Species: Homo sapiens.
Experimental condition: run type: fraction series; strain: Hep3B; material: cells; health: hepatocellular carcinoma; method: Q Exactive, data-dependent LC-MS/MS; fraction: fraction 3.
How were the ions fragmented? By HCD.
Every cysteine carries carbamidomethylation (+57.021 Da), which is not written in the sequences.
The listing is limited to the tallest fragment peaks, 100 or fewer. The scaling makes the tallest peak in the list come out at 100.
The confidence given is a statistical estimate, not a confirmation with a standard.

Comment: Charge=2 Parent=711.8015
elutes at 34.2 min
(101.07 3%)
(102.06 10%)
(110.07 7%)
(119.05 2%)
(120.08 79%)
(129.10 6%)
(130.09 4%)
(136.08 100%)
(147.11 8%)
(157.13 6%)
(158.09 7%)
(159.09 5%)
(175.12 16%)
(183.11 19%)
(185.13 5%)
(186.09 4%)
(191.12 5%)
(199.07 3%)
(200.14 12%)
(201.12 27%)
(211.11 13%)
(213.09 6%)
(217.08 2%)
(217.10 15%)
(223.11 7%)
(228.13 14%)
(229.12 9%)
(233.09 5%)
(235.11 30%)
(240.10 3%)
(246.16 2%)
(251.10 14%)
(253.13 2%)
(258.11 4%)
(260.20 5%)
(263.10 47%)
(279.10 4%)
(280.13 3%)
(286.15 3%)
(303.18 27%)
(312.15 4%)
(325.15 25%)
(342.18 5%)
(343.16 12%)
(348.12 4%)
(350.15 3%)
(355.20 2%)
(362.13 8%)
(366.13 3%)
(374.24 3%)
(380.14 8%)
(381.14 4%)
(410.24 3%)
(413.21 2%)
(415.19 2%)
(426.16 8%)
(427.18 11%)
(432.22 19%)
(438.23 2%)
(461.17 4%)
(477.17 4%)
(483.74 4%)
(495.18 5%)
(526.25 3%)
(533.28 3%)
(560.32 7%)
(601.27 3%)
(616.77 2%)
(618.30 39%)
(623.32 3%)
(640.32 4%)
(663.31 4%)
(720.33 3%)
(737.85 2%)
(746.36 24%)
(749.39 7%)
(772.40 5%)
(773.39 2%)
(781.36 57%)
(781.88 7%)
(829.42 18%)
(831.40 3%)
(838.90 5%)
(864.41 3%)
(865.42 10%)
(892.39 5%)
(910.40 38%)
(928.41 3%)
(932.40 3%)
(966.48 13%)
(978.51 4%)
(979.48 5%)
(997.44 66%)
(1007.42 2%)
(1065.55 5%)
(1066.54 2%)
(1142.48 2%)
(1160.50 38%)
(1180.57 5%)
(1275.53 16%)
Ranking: {"FDYSEYWEGAR": "secure, 99%"}
Modifications: none | Elemental formula: C66H83N15O21 | Theoretical neutral mass: 1421.5888 Da | Error: -0.2 ppm | Bond coverage: 10 of 10 | Protein match: Pyruvate carboxylase, mitochondrial (PC, P11498) | Position in protein: 832-842 | Taxon: Homo sapiens
Fragment assignments: 175.12 [y1], 246.16 [y2], 303.18 [y3], 432.22 [y4], 618.30 [y5], 781.36 [y6], 910.40 [y7], 997.44 [y8], 1160.50 [y9], 1275.53 [y10], 263.10 [b2], 426.16 [b3], 158.09 [y1-NH3], 286.15 [y3-NH3], 415.19 [y4-NH3], 892.39 [y7-H2O], 1142.48 [y9-H2O], 495.18 [b4-H2O], 235.11 [a2], 199.07 [internal SE-H2O], 217.08 [internal SE], 223.11 [internal YS-CO], 233.09 [internal YS-H2O], 240.10 [internal EGA-H2O], 251.10 [internal YS], 258.11 [internal EGA], 279.10 [internal DY], 348.12 [internal DYS-H2O], 350.15 [internal YW], 362.13 [internal YSE-H2O], 366.13 [internal DYS], 380.14 [internal YSE], 102.06 [imm E], 120.08 [imm F], 136.08 [imm Y], 159.09 [imm W]
Another precursor seems to contribute: EVNLNAPDVDVHGPDWNLK (3+, m/z 711.35): 147.11 [y1], 229.12 [b2], 260.20 [y2], 343.16 [b3], 560.32 [y4], 772.40 [y6], 829.42 [y7], 966.48 [y8], 1065.55 [y9], 1180.57 [y10]